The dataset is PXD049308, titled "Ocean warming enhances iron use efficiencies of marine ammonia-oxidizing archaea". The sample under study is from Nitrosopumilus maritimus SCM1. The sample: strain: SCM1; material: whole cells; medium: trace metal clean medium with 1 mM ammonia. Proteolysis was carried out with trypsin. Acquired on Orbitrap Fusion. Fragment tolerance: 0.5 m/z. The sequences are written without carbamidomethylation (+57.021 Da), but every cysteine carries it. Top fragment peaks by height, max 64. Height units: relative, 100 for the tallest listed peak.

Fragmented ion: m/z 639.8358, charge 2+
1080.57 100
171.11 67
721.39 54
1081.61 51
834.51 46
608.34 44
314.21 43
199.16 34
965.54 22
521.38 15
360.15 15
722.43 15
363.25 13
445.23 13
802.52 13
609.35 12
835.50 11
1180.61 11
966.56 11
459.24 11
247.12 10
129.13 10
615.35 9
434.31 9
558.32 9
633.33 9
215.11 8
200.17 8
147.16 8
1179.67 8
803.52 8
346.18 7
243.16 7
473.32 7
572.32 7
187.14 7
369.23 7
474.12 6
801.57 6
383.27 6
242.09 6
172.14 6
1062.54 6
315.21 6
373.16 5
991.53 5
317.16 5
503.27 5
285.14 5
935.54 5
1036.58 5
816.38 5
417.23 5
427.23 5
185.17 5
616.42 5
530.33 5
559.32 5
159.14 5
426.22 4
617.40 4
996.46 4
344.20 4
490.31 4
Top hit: VVDMLLSSASEK
Confidence: almost certain, 99%
Formula: C54H95N13O20S
Theoretical neutral mass: 1277.6537 Da
Error: +2.6 ppm
Intensity explained: 71%
Bond coverage: 10 of 11
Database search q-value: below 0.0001
From protein: Adenylate/guanylate cyclase (Nmar_0850, A9A1B1)
Residues: 32-43
Organism: Nitrosopumilus maritimus
Measured neutral mass: 1277.657 Da
Residues the ladder does not order: S10-E11
Marked peaks: 1080.57 [y10] | 171.11 [a2] | 721.39 [y7] | 1081.61 [y10 13C] | 834.51 [y8] | 608.34 [y6] | 314.21 [b3] | 199.16 [b2] | 965.54 [y9] | 521.38 [y5] | 722.43 [y7 13C] | 363.25 [y3] | 445.23 [b4] | 609.35 [y6 13C] | 835.50 [y8 13C] | 966.56 [y9 13C] | 129.13 [y1-H2O] | 434.31 [y4] | 558.32 [b5] | 147.16 [y1] | 1179.67 [y11] | 346.18 [y3-NH3] | 1062.54 [y10-H2O] | 503.27 [y5-H2O] | 427.23 [b4-H2O] | 530.33 [a5]